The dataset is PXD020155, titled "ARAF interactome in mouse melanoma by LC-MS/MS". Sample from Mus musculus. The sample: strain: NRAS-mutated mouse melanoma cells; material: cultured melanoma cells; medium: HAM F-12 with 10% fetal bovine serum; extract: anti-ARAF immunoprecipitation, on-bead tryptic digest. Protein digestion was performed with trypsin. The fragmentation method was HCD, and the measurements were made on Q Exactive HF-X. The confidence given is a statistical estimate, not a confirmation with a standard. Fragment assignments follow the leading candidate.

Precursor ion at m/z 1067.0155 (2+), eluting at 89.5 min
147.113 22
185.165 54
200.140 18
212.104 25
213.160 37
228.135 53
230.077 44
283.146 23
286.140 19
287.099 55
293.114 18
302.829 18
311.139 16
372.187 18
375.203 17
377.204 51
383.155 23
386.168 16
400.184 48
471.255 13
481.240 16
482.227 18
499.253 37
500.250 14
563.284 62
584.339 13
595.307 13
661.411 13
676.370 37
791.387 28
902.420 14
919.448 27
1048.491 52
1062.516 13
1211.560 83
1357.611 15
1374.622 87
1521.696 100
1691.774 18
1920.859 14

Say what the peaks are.
147.11 (y_1); 377.20 (y_3); 563.28 (y_4); 676.37 (y_5); 791.39 (y_6); 919.45 (y_7); 1048.49 (y_8); 1211.56 (y_9); 1374.62 (y_10); 1521.70 (y_11); 1691.77 (y_13); 1920.86 (y_15); 213.16 (b_2); 499.25 (b_5); 902.42 (y_7-NH3); 1357.61 (y_10-NH3); 481.24 (b_5-H2O); 482.23 (b_5-NH3); 595.31 (b_6-NH3); 185.17 (a_2); 471.26 (a_5); 200.14 (int IN-CO); 228.14 (int IN); 230.08 (int ND); 283.15 (int FY-CO); 286.14 (int DGL); 287.10 (int NDG); 293.11 (int YE); 311.14 (int FY); 400.18 (int INDG)

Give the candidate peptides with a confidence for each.
  VINDGLFYYEQDLWTEK 99%

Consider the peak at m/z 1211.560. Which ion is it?
m/z 1211.560 is labelled y_9, which refers to the last 9 residues (YEQDLWTEK), charge 1+.

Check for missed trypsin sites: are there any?
None present.

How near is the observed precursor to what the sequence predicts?
The computed m/z is 1067.0124; the error is therefore +2.9 ppm.

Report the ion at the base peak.
The peak at m/z 1521.696 is the ion y_11, which here means the last 11 residues (FYYEQDLWTEK), charge 1+.